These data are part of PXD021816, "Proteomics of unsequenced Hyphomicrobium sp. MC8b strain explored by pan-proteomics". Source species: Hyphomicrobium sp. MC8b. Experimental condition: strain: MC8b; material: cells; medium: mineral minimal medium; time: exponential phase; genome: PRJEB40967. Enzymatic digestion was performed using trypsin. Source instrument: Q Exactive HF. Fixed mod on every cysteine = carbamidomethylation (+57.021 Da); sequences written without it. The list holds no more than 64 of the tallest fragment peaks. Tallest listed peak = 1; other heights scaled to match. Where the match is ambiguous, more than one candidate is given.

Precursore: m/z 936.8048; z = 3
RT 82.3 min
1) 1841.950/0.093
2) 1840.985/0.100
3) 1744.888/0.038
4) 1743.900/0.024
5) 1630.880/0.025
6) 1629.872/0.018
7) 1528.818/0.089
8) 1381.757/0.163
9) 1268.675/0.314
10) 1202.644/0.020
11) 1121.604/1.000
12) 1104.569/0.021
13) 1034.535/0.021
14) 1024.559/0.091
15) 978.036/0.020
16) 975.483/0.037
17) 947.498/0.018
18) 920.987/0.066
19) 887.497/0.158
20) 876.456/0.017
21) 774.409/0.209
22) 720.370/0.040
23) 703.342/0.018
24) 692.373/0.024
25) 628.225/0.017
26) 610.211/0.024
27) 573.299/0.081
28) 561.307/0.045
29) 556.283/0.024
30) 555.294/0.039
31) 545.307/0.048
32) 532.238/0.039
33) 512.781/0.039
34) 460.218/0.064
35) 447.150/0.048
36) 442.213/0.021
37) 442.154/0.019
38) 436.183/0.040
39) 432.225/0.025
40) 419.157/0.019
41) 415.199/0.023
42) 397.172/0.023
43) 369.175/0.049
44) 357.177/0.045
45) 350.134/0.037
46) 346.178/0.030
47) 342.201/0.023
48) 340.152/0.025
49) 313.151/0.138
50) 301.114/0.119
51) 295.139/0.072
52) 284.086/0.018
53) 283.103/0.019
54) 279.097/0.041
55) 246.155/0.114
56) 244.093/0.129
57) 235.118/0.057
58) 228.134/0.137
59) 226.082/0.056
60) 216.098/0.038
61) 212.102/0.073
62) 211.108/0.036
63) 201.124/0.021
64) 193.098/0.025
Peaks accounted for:
- y2, 246.16
- y8, 774.41
- y9, 887.50
- y10, 1024.56
- y10++, 512.78
- y11, 1121.60
- y11++, 561.31
- y12, 1268.68
- y13, 1381.76
- y14, 1528.82
- y15, 1629.87
- y16, 1743.90
- y17, 1840.99
- y17++, 920.99
- b2, 228.13
- b3, 357.18
- y11-NH3, 1104.57
- b2-NH3, 211.11
- b3-NH3, 340.15
- b4-NH3, 397.17
- PN internal, 212.10
- NT internal, 216.10
- NE-H2O internal, 226.08
- PH internal, 235.12
- NE internal, 244.09
- YD internal, 279.10
- NEG-H2O internal, 283.10
- PNT-H2O internal, 295.14
- NEG internal, 301.11
- PNT internal, 313.15
- EGY internal, 350.13
- PNTF internal, 460.22
- PNTFL internal, 573.30
- PNTFLF internal, 720.37
- y15 M+1, 1630.88
- y16 M+1, 1744.89
Leading candidate: INEGYYDLPNTFLFPHLGSAAIEAR
Chance of being right: 99%
Not ruled out: none in contention
Modifications: none
Calculated mass: 2807.3919 Da
Intensity explained: 82%
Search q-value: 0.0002
Order not shown by the fragments: I1-N2, G4-L8, G18-E23, A24-R25